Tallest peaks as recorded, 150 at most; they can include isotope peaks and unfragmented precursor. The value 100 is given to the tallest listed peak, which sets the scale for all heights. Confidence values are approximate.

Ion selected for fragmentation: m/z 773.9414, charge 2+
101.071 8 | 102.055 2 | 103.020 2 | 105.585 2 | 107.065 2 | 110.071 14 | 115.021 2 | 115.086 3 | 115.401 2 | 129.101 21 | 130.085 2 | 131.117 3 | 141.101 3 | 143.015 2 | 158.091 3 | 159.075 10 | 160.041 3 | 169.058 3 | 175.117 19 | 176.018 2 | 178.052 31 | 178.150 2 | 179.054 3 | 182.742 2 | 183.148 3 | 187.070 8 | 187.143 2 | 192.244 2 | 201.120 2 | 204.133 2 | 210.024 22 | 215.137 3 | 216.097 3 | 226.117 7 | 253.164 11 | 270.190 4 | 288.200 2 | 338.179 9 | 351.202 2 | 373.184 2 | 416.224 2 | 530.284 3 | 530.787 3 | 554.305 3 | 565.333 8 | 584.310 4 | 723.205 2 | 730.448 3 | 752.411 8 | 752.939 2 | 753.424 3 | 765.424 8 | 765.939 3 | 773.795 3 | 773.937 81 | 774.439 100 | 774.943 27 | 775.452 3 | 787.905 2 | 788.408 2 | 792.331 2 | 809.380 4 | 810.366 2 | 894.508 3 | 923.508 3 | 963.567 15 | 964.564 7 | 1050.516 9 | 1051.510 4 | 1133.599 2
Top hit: LREGQPIGAHVTLR
P(correct): 90%
Alternative assignments: n/a
Mods: none
Chemical formula: C67H115N23O19
Precursor mass error: -3.7 ppm
Taxon: Streptomyces coelicolor
Observed mass: 1545.868 Da
Annotated peaks:
  774.44 precursor(2+) 13C
  773.94 precursor(2+)
  774.94 precursor(2+) 13C2
  175.12 y1
  963.57 y9
  110.07 Imm-H
  253.16 b2-NH3
  338.18 int(HVT)
  765.42 precursor-NH3(2+)
  101.07 Imm-Q
  964.56 y9 13C
  584.31 b5
  270.19 b2
  530.28 b10(2+)
  158.09 y1-NH3
  530.79 b10(2+) 13C
  753.42 y7
  288.20 y2
  102.06 Imm-E

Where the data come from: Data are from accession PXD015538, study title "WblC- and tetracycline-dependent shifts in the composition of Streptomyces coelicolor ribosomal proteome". The material is from Streptomyces coelicolor A3(2). Experimental condition: strain: A3(2); material: 70S ribosome fraction; genotype: wblC deletion mutant; treatment: tetracycline; dose: 0.25 µg/ml; time: 2 h. The protein sample was treated with trypsin for digestion. Acquisition: HCD on Q Exactive.